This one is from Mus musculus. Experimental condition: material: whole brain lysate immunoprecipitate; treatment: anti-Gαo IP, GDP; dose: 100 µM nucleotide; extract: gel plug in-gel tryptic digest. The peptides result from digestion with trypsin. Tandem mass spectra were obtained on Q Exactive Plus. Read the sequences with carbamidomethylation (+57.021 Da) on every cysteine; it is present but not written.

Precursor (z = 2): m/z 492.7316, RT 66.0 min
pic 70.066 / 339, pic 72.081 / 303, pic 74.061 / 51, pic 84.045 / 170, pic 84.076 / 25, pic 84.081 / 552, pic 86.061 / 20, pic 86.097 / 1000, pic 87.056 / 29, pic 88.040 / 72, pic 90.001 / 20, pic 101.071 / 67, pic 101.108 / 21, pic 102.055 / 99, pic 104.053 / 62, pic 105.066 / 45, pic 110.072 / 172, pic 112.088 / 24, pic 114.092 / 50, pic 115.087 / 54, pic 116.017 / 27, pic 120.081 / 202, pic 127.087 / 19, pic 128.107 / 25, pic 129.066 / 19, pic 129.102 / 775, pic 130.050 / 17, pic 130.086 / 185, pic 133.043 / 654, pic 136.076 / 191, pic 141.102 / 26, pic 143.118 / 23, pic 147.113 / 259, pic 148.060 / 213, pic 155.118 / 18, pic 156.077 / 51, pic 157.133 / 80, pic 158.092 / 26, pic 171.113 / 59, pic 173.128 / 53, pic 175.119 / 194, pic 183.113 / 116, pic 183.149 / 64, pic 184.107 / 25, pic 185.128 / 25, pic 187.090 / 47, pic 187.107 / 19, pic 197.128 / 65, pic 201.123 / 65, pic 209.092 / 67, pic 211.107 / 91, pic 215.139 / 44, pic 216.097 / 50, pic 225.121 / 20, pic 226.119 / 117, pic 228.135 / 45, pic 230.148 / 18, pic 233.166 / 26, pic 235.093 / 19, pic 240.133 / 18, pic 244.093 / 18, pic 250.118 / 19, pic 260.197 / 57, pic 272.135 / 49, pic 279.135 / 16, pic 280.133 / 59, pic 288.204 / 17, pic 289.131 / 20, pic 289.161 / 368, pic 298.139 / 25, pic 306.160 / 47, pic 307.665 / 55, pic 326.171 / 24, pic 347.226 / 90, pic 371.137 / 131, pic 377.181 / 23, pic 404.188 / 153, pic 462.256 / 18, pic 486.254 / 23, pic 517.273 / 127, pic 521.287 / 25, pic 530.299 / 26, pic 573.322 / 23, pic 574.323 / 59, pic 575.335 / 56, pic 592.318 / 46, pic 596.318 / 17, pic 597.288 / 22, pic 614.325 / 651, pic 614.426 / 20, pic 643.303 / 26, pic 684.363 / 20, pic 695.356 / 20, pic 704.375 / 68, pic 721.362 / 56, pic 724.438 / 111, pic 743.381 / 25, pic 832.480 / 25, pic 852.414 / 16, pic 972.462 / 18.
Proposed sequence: [Gln->pyro-Glu]-QVCPLDNR
Certainty: 0.99
Calculated mass: 983.4495 Da; Share of listed intensity explained: 47%; Backbone bonds with an ion: 6 of 7; From protein: E3 ubiquitin-protein ligase RBX1 (Rbx1, P62878); Protein positions: 92-99; Taxon: Mus musculus
Matched peaks: imm. P 70.066, imm. V 72.081, a1 84.045, imm. L/I 86.097, imm. N 87.056, imm. D 88.040, imm. Q 101.071, imm. R-NH3 112.088, imm. C(cam) 133.043, y1-NH3 158.092, y1 175.119, a2 183.113, b2 211.107, y2-NH3 272.135, y2 289.161, y5++ 307.665, internal PLD 326.171, b3 371.137, y3 404.188, y4 517.273, y5-H2O 596.318, y5 614.325